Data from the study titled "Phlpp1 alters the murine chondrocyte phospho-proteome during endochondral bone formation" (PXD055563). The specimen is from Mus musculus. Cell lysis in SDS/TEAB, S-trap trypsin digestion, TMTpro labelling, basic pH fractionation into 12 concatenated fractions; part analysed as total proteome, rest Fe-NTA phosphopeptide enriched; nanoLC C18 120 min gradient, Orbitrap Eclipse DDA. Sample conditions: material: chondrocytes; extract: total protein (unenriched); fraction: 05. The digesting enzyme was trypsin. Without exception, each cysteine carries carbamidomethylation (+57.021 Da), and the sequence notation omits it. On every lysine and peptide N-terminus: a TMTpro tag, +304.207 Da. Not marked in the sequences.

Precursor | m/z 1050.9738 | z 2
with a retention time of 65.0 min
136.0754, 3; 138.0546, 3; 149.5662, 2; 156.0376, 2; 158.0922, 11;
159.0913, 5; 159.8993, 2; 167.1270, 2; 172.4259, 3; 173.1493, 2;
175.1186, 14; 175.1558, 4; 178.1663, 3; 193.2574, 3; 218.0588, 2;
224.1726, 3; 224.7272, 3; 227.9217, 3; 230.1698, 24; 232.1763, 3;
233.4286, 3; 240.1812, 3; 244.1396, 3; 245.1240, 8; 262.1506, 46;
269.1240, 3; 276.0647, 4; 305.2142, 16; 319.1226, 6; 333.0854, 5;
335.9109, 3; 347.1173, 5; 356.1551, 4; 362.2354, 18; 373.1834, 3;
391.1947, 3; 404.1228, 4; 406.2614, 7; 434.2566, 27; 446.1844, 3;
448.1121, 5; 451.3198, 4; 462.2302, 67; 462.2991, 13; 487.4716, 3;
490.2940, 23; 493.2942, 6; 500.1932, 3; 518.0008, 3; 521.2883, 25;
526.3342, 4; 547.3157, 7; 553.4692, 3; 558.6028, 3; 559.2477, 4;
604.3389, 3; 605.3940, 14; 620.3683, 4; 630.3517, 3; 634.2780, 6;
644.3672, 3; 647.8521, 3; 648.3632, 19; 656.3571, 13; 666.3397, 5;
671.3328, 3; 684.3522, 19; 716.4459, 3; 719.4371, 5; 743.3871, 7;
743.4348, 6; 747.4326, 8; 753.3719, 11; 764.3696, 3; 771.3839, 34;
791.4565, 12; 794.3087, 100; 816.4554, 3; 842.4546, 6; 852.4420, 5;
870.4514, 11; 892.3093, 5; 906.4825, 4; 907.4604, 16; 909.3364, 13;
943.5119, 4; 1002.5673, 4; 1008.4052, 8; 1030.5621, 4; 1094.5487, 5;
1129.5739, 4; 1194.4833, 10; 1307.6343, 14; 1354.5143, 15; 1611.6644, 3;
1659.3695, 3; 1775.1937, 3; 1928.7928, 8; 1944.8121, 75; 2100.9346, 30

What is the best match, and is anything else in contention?
1) GQGTVCWVDCGDAESR, firm

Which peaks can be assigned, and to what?
158.09 → y1-NH3+
159.09 → W immonium
175.12 → y1+
218.06 → internal CG
244.14 → y2-H2O+
245.12 → y2-NH3+
262.15 → y2+
276.06 → internal DC
305.21 → cleaved tag
319.12 → internal CW-CO
333.09 → internal DCG
347.12 → internal CW
362.24 → b1+
373.18 → y3-H2O+
391.19 → y3+
404.12 → internal CGDA
446.18 → internal VCW
448.11 → internal DCGD
462.23 → y4+
462.30 → a2+
490.29 → b2+
547.32 → b3+
559.25 → y5-H2O+
620.37 → a4+
630.35 → b4-H2O+
634.28 → y6+
648.36 → b4+
719.44 → a5+
747.43 → b5+
794.31 → y7+
892.31 → y8-NH3+
907.46 → b6+
909.34 → y8+
1008.41 → y9+
1194.48 → y10+
1307.63 → b9+
1354.51 → y11+
1611.66 → y14+
2100.93 → parent+

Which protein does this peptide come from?
Protein disulfide-isomerase A5 (Pdia5, Q921X9), residues 74 to 89.

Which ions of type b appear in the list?
b1, b2, b3, b4, b5, b6 and b9.

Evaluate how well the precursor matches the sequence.
Expected m/z 1050.9735; deviation +0.2 ppm.